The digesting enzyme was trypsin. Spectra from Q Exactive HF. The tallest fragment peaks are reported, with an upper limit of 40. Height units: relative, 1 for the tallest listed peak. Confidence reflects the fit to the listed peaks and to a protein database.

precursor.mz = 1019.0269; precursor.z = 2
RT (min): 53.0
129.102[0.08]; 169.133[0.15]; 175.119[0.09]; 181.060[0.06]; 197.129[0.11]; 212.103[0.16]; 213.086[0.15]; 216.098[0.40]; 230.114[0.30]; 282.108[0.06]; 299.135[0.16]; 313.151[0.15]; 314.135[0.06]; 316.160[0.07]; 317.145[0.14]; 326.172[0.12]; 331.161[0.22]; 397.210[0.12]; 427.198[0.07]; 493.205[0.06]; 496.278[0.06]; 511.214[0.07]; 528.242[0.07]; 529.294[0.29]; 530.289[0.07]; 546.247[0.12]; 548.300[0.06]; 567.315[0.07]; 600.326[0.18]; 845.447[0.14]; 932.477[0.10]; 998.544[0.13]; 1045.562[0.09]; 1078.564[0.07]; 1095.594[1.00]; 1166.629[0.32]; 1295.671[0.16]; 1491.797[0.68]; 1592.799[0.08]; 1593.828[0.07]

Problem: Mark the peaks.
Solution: 175.119 (y1 +R); 529.294 (y4 +PWA); 600.326 (y5 +A); 998.544 (y9); 1095.594 (y10 +P); 548.300 (y10²⁺); 1166.629 (y11 +A); 1295.671 (y12 +E); 1491.797 (y14 +PV); 216.098 (b2 +SQ); 317.145 (b3 +T); 546.247 (b5 +QT); 1078.564 (y10-NH3); 299.135 (b3-H2O); 427.198 (b4-H2O); 528.242 (b5-H2O); 169.133 (int(PV-CO)); 197.129 (int(PV)); 212.103 (int(QT-H2O)); 230.114 (int(QT)); 313.151 (int(TQT-H2O)); 326.172 (int(PVE)); 331.161 (int(TQT)); 397.210 (int(PVEA)); 496.278 (int(PPTSI)); 567.315 (int(PPTSIA))

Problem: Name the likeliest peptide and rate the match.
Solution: SQTQTPVEAPPTSIAPWAR
Confidence in the match: confident
Alternatives: none

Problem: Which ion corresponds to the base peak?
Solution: That peak, m/z 1095.594, is y10: the last 10 residues (PPTSIAPWAR), charge 1+.

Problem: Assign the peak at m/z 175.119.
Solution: At m/z 175.119: y1, corresponding to the last residue (R), charge 1+.